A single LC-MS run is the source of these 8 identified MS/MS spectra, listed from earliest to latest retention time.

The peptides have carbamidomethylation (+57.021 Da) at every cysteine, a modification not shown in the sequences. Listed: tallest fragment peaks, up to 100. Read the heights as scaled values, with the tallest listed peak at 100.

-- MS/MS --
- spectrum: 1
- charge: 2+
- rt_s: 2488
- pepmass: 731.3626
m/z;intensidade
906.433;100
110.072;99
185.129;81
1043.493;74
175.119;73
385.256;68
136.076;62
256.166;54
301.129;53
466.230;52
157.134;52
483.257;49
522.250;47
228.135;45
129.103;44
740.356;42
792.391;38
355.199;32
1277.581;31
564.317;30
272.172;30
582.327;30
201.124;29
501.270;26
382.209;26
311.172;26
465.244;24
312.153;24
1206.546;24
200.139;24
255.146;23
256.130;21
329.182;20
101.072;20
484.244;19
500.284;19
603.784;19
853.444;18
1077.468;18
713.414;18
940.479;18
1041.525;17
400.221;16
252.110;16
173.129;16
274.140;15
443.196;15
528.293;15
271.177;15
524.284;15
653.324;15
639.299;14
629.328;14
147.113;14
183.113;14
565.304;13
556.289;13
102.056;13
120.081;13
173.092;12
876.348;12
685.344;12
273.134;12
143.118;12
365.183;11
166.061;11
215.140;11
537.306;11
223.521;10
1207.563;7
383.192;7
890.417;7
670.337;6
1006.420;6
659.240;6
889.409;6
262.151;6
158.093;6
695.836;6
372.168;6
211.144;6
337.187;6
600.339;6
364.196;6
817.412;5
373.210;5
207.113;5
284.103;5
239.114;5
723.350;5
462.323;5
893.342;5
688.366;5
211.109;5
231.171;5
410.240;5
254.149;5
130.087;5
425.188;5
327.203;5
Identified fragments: y1 +R 175.119, y2 +P 272.172, y3 +L 385.256, y4 +D 500.284, y5 +E 629.328, y6 +Y 792.391, y7 +N 906.433, y8 +H 1043.493, y8++ 522.250, y9 +Y 1206.546, y9++ 603.784, y10 +A 1277.581, y10++ 639.299, y11++ +L 695.836, b2 +AL 185.129, b3 +A 256.166, b5 +YH 556.289, b6 +N 670.337, b9 +YED 1077.468, y1-NH3 158.093, y2-NH3 255.146, y4-NH3 483.257, y7-NH3 889.409, a2 157.134, a5 528.293, int LP 211.144, int HN 252.110, int YH-CO 273.134, int YH 301.129, int AYH 372.168, Imm-E 102.056, Imm-H 110.072, Imm-Y 136.076, y7-NH3 isotope 890.417
Proposed sequence: ALAYHNYEDLPR, very strong

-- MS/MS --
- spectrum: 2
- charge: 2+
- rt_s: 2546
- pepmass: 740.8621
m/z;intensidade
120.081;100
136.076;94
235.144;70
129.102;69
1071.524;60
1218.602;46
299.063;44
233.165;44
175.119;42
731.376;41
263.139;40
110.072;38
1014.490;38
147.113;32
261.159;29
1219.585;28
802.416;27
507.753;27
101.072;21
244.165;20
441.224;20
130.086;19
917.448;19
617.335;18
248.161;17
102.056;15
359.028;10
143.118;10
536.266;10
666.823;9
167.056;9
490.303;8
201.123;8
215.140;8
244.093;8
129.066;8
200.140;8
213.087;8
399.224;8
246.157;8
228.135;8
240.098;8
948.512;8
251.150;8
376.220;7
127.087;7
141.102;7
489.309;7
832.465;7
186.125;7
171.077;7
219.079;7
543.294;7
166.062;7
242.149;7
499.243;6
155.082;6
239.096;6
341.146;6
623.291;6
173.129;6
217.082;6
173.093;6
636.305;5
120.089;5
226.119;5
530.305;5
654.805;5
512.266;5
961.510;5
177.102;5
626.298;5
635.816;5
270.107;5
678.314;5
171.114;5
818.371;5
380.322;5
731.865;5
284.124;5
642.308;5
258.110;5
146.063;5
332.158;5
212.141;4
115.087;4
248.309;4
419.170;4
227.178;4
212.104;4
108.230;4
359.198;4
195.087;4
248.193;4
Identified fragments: y1 +R 175.119, y2 +A 246.157, y5 +GQV 530.305, y6 +S 617.335, y7 +N 731.376, y8 +A 802.416, y9 +D 917.448, y10 +P 1014.490, y10++ 507.753, y11 +G 1071.524, y11++ 536.266, y12 +F 1218.602, b2 +YV 263.139, y10-NH3++ 499.243, a2 235.144, p-H2O++ 731.865, int GP-CO 127.087, int VA-CO 143.118, int GP 155.082, int VA 171.114, int QV-CO 200.140, int PD 213.087, int QV 228.135, int GPD 270.107, int PDA 284.124, int GPDA 341.146, Imm-Q 101.072, Imm-F 120.081, Imm-Y 136.076
Proposed sequence: YVFGPDANSGQVAR, very strong

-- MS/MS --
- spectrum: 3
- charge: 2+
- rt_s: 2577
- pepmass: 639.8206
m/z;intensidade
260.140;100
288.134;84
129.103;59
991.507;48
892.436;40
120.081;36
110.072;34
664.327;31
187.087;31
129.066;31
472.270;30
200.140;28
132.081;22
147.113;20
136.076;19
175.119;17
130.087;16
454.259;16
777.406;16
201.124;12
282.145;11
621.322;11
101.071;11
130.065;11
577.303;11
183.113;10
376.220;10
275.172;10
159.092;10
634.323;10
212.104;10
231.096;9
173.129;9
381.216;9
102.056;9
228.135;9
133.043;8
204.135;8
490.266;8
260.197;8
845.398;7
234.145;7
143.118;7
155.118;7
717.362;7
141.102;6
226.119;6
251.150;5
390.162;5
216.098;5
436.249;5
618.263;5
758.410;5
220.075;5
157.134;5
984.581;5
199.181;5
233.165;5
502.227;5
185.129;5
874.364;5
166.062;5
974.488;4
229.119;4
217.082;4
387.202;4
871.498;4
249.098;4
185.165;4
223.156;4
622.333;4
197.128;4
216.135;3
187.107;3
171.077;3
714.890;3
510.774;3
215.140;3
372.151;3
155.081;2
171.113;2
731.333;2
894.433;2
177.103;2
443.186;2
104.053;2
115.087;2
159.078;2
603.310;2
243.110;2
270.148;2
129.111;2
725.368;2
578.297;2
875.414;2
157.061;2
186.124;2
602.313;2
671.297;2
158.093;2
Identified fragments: y1 +K 147.113, y2 +G 204.135, y3 +A 275.172, y4 +T 376.220, y5 +N 490.266, y6 +S 577.303, y7 +S 664.327, y8 +I 777.406, y9 +D 892.436, y10 +V 991.507, b2 +TW 288.134, b3 +V 387.202, b4 +D 502.227, y1-H2O 129.103, y1-NH3 130.087, y2-H2O 186.124, y2-NH3 187.107, y9-NH3 875.414, y10-NH3 974.488, a2 260.140, int SSNT 390.162, Imm-W 159.092
Proposed sequence: TWVDISSNTAGK, very strong

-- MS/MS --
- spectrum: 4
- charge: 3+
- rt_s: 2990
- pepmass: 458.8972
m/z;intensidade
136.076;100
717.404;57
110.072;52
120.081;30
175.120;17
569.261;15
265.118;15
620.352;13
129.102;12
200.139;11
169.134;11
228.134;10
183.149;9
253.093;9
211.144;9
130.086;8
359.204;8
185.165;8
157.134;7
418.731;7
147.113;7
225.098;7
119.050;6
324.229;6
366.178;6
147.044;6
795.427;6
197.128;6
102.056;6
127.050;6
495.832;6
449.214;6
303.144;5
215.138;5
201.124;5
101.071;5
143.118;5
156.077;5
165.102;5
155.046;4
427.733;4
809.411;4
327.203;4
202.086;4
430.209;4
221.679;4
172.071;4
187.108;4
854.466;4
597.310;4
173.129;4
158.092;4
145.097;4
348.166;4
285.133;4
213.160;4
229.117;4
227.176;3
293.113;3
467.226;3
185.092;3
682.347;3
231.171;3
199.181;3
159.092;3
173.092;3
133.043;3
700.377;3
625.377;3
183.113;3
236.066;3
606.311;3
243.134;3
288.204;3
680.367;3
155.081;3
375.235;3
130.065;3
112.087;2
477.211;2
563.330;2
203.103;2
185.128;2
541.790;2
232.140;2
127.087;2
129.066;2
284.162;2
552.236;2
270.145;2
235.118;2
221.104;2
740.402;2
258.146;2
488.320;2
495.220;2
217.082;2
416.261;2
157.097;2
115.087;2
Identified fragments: y1 +R 175.120, y2 +I 288.204, y3 +Q 416.261, y4 +F 563.330, y5 +G 620.352, y6 +P 717.404, y6++ 359.204, y7 +H 854.466, y7++ 427.733, y9++ +LD 541.790, y10++ +E 606.311, b2 +YE 293.113, y1-NH3 158.092, y6-NH3 700.377, y10-H2O++ 597.310, a2 265.118, int PG-CO 127.087, int PG 155.081, int LD-CO 201.124, int EL-CO 215.138, int DH-CO 225.098, int LD 229.117, int HP 235.118, int EL 243.134, int DH 253.093, int LDH 366.178, int PGFQ 430.209, int ELDH 495.220, Imm-Q 101.071, Imm-E 102.056, Imm-H 110.072, Imm-R-NH3 112.087, Imm-F 120.081, Imm-Y 136.076
Proposed sequence: YELDHPGFQIR, very strong

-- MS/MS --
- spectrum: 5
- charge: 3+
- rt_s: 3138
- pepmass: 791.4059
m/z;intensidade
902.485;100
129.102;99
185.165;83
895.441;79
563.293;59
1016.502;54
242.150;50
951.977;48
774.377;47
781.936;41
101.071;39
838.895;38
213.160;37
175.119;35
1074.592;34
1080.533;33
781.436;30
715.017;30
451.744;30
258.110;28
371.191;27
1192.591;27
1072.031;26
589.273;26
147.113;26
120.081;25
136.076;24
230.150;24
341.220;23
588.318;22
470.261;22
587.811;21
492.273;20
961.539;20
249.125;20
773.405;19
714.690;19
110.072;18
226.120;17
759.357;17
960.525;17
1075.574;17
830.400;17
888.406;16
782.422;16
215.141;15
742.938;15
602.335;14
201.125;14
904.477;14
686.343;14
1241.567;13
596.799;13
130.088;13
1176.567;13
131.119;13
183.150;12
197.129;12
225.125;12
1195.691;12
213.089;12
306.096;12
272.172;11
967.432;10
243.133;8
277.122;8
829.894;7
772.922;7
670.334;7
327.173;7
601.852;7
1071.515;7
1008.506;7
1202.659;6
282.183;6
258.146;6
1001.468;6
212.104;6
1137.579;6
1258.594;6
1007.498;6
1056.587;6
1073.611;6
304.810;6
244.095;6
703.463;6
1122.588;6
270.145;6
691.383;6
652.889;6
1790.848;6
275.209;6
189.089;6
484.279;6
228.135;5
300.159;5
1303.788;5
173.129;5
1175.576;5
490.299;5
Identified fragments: y1 +R 175.119, y5 563.293, y6 +K 691.383, y8 +PN 902.485, y8++ 451.744, y14++ 774.377, y15++ +E 838.895, y16++ +L 895.441, y17++ +I 951.977, y18++ +E 1016.502, y19++ +Q 1080.533, b2 +VL 213.160, b3 +Q 341.220, b4 +E 470.261, y15-H2O++ 829.894, y18-H2O++ 1007.498, a2 185.165, int LQE 371.191, int LQEI 484.279, Imm-Q 101.071, Imm-F 120.081
Proposed sequence: VLQEILESEEKGDPNKPSGFR, very strong

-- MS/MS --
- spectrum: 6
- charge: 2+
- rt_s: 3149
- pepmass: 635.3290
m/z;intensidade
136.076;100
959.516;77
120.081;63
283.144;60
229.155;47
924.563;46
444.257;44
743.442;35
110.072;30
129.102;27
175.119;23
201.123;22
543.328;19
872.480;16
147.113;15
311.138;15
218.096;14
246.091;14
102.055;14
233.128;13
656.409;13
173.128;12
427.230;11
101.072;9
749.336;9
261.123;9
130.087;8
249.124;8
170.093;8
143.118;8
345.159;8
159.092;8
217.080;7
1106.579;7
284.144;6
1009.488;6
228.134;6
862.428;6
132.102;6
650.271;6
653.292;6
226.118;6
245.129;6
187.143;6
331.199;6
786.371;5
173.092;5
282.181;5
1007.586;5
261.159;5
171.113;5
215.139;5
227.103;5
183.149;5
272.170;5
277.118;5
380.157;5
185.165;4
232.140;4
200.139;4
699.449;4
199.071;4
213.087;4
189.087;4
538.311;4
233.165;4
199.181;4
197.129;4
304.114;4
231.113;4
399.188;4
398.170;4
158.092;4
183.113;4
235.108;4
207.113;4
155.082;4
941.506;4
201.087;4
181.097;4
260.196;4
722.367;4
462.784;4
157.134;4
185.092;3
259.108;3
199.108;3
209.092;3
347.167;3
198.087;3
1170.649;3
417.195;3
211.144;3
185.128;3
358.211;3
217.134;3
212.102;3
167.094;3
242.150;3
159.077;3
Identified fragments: y1 +R 175.119, y4 +PTA 444.257, y5 +V 543.328, y5++ 272.170, y6 +L 656.409, y7 +S 743.442, y8 +E 872.480, y9 +S 959.516, y10 +F 1106.579, b2 +YF 311.138, b3 +S 398.170, y1-NH3 158.092, y4-NH3 427.230, y9-H2O 941.506, b3-H2O 380.157, a2 283.144, int TA-H2O 155.082, int PT-CO 171.113, int TA 173.092, int SL-CO 173.128, int PT-H2O 181.097, int SL-H2O 183.113, int SE-CO 189.087, int VP 197.129, int SE-H2O 199.071, int PT 199.108, int SL 201.123, int FS-CO 207.113, int SE 217.080, int FS 235.108, int SES 304.114, int SESL 417.195, Imm-E 102.055, Imm-F 120.081, Imm-Y 136.076
Proposed sequence: YFSESLVPTAR, very strong

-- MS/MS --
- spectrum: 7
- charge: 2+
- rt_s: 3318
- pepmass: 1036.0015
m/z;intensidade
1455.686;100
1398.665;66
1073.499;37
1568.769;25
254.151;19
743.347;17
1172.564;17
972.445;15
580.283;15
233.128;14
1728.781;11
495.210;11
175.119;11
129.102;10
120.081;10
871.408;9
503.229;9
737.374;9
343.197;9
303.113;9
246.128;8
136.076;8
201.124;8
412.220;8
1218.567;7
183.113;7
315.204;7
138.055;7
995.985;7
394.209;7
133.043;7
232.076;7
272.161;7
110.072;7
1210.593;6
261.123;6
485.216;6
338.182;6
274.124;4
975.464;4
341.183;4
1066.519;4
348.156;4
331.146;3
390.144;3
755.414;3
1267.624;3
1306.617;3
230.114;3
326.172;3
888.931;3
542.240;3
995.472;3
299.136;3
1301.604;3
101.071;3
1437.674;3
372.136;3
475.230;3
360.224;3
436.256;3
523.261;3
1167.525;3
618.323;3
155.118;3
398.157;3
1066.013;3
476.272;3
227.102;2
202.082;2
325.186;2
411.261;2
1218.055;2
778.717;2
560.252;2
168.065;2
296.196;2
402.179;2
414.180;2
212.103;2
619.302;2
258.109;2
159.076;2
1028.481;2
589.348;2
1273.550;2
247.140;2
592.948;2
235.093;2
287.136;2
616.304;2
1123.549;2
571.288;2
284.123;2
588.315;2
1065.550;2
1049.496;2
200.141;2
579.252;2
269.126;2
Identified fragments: y1 +R 175.119, y2 +Y 338.182, y4 +GQ 523.261, y5 +G 580.283, y6 +Y 743.347, y7 +Q 871.408, y8 +T 972.445, y9 +T 1073.499, y10 +V 1172.564, y11 +E 1301.604, y12 +P 1398.665, y13 +G 1455.686, y14 +L 1568.769, y15 +C 1728.781, b2 +LS 201.124, b3 +A 272.161, b4 +A 343.197, b5 +C 503.229, b6 +L 616.304, y13-H2O 1437.674, b2-H2O 183.113, b3-H2O 254.151, b4-H2O 325.186, b5-H2O 485.216, a4 315.204, a5 475.230, a6 588.315, int SA 159.076, int TQ-H2O 212.103, int PE 227.102, int TQ 230.114, int AC 232.076, int CL-CO 246.128, int CL 274.124, int GPE 284.123, int AAC 303.113, int PEV 326.172, int CLG 331.146, int SAAC 390.144, int ACLG 402.179, Imm-Q 101.071, Imm-C(cam) 133.043, Imm-Y 136.076
Proposed sequence: LSAACLGPEVTTQYGGQYR, very strong

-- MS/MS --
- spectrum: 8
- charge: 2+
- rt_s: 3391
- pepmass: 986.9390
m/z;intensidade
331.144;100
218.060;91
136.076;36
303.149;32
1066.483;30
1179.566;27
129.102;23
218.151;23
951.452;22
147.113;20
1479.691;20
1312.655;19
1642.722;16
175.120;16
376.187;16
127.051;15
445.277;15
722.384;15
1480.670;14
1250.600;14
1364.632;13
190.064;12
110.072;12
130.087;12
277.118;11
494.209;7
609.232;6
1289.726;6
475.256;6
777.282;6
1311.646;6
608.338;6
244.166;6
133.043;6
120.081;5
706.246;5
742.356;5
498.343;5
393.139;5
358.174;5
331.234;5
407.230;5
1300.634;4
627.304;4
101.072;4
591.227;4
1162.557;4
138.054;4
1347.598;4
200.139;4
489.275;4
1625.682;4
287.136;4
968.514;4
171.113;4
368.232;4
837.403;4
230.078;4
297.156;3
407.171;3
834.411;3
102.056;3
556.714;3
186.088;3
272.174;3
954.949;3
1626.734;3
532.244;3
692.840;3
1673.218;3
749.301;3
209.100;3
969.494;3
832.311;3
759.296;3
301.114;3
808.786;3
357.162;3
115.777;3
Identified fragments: y1 +K 147.113, y2 +A 218.151, y3 +L 331.234, y4 +N 445.277, y5 +Y 608.338, y6 +N 722.384, y7 +D 837.403, y8 +N 951.452, y9 +D 1066.483, y10 +L 1179.566, y11 +A 1250.600, y12 +N 1364.632, y13 +D 1479.691, y14 +Y 1642.722, b2 +CG 218.060, b3 +I 331.144, b4 +Y 494.209, b5 +D 609.232, y1-H2O 129.102, y1-NH3 130.087, y2-H2O 200.139, b5-H2O 591.227, b6-NH3 706.246, b7-NH3 777.282, a1 133.043, a2 190.064, a3 303.149, int GI 171.113, int NA 186.088, int DN 230.078, int DNA 301.114, int YDN 393.139, Imm-Y 136.076
Proposed sequence: CGIYDNALDNDNYNLAK, very strong

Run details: This sample is of Homo sapiens origin. Conditions of this sample: material: liver tissue; method: LC-MS/MS, Q Exactive HF. Acquired with HCD fragmentation.